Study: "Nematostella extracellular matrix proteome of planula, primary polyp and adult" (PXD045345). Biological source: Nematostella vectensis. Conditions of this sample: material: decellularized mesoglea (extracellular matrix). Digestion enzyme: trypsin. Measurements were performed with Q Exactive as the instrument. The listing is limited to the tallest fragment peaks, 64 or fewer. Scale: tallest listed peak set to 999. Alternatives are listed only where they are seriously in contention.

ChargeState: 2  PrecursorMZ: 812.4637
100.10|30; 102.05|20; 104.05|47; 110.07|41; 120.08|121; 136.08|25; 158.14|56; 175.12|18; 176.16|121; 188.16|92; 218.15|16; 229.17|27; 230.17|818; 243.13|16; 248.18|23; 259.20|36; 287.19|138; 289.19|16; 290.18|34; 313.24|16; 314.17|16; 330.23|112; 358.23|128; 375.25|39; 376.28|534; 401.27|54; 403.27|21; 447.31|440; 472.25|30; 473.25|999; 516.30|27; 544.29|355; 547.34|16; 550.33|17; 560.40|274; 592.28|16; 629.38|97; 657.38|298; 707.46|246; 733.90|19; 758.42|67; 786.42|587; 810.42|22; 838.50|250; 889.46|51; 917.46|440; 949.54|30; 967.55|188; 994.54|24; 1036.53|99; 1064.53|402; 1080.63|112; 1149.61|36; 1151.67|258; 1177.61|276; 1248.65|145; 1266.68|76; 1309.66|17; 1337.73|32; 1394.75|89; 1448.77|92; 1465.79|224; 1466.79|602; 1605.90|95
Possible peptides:
#1 (+229.16)-GADALEMFLAK(+229.16): near certain, 99%
Mods: a TMT 6/10/11-plex tag on the N-terminus and a TMT 6/10/11-plex tag on K11
Chemical formula: C68[13C]8H124N14[15N]2O20S
Mass error: +1.3 ppm
Intensity explained: 80%
Bonds covered: 10 of 10
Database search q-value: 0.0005
Neutral mass: 1622.913 Da
Interpreted peaks: [(102.05, "imm. E"), (104.05, "imm. M"), (120.08, "imm. F"), (230.17, "whole tag"), (243.13, "internal LE"), (259.20, "a1"), (287.19, "b1"), (314.17, "internal ALE"), (330.23, "a2"), (358.23, "b2"), (376.28, "y1"), (447.31, "y2"), (473.25, "b3"), (516.30, "a4"), (544.29, "b4"), (560.40, "y3"), (629.38, "a5"), (657.38, "b5"), (707.46, "y4"), (758.42, "a6"), (786.42, "b6"), (838.50, "y5"), (889.46, "a7"), (917.46, "b7"), (949.54, "y6-H2O"), (967.55, "y6"), (1036.53, "a8"), (1064.53, "b8"), (1080.63, "y7"), (1149.61, "a9"), (1151.67, "y8"), (1177.61, "b9"), (1248.65, "b10"), (1266.68, "y9"), (1337.73, "y10")]